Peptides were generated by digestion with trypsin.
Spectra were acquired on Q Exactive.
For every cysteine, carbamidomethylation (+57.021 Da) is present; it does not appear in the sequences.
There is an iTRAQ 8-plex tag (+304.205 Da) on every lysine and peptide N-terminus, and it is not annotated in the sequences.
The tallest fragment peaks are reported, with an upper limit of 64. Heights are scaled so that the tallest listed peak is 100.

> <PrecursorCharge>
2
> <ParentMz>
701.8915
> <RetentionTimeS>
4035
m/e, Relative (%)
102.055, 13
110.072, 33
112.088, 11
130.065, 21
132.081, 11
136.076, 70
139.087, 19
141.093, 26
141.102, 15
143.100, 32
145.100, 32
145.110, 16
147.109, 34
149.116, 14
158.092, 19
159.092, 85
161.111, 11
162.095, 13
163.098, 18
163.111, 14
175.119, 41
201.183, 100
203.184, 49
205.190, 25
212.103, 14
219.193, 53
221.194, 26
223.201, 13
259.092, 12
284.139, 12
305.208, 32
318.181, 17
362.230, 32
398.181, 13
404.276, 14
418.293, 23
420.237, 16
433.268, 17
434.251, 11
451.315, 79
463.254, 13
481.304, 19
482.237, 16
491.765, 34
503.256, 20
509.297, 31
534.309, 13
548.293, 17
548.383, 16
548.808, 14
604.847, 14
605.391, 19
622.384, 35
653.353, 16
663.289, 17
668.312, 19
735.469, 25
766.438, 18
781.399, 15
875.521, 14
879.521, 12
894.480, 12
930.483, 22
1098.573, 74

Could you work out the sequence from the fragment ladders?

Precursor m/z 701.8915 at 2+ works out to 1401.768 Da neutral mass.

Start at 19.018 (water plus a proton) and follow the y series from the C-terminus:
y1 175.119: +156.101 = R
y 482.237: +307.118 = a gap that could be C(+57.02) + F
y 668.312: +186.075 = W
y 781.399: +113.087 = L/I
y 894.480: +113.081 = L/I
Delta mass, final y ion to intact peptide (MH+): 508.30 = a gap that could be F + G, after taking off the terminal +304.21

The b-ion series, read from the N-terminus, with a start of 1.007 (one proton):
b1 362.230: +361.223 = G with the terminal +304.21
b2 509.297: +147.067 = F
b3 622.384: +113.087 = L/I
b4 735.469: +113.085 = L/I

Together the steps give GFLLW<gap 307.118>R, with each open stretch written as its mass. L = Leu or Ile.

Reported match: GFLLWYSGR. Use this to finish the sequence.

307.118: YSG, 307.117 by calculation
Calculated mass 1401.771 Da; observed 1401.768 Da.

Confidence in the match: near certain
Identified fragments: 112.09: imm R-NH3, 136.08: imm Y, 158.09: y1-NH3, 159.09: imm W, 175.12: y1, 362.23: b1, 481.30: a2, 482.24: y4, 509.30: b2, 622.38: b3, 668.31: y5, 735.47: b4, 781.40: y6, 894.48: y7